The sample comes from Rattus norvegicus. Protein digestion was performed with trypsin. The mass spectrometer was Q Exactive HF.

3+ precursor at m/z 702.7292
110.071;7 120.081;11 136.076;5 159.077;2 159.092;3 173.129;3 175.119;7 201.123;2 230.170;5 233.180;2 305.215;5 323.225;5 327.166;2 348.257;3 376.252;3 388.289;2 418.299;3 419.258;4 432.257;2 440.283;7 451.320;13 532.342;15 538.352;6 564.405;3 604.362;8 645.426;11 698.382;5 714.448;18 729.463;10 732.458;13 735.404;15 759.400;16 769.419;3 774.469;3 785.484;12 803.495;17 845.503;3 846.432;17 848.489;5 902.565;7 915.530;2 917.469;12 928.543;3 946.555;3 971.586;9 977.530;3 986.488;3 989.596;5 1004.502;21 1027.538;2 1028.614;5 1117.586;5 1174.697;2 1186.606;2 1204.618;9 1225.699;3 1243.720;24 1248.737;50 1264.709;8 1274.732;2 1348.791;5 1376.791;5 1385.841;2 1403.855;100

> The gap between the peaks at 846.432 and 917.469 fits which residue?
Subtraction gives 71.037, which matches the residue mass of alanine (A) (71.037).

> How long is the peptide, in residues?
18 residues in total.

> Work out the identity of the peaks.
y1 175.119 | y4 432.257 | y7 759.400 | y8 846.432 | y9 917.469 | y10 1004.502 | y11 1117.586 | y12 1204.618 | b1 419.258 | b2 532.342 | b3 645.426 | b4 732.458 | b5 803.495 | b6 902.565 | b7 989.596 | y10-18 986.488 | y12-18 1186.606 | b4-18 714.448 | b5-18 785.484 | b7-18 971.586 | b10-17 1243.720 | int. SA 159.077 | int. IS-28 173.129 | int. IS 201.123 | intact tag 305.215

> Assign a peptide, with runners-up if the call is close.
(+304.21)-NIISAVSLSASPTELGSR
Assignment confidence: secure, 99%

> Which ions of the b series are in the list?
b1, b2, b3, b4, b5, b6 and b7.